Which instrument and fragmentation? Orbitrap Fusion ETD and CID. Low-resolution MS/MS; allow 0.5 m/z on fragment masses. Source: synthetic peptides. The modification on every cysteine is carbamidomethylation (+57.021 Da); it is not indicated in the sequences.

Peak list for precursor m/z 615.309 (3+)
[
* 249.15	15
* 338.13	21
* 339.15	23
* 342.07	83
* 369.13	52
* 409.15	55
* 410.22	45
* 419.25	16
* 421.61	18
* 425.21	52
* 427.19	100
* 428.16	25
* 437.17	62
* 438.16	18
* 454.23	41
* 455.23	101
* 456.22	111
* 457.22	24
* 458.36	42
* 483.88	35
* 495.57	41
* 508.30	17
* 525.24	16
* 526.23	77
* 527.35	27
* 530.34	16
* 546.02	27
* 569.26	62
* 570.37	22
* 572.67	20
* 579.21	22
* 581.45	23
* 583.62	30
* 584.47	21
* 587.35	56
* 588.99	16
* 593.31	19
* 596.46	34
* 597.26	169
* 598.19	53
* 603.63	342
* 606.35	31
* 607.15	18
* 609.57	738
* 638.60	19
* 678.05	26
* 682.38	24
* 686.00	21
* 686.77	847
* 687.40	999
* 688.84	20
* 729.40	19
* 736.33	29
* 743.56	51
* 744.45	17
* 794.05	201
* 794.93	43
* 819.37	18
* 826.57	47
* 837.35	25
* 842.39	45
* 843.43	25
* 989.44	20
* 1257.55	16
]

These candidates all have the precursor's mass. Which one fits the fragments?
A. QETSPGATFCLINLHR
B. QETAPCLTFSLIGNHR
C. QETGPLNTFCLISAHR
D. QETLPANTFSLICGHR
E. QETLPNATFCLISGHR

The peptide is QETLPNATFCLISGHR (E).

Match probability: 99%
Assigned peaks: 369.13 is y3; 456.22 is y4; 682.38 is y6; 842.39 is y7; 989.44 is y8; 581.45 is y10^2+; 686.77 is y12^2+; 743.56 is y13^2+; 794.05 is y14^2+; 454.23 is b4-H2O; 455.23 is b4-NH3; 736.33 is b7-H2O; 837.35 is b8-H2O; 609.57 is prec-H2O^3+; 457.22 is y4 iso1; 843.43 is y7 iso1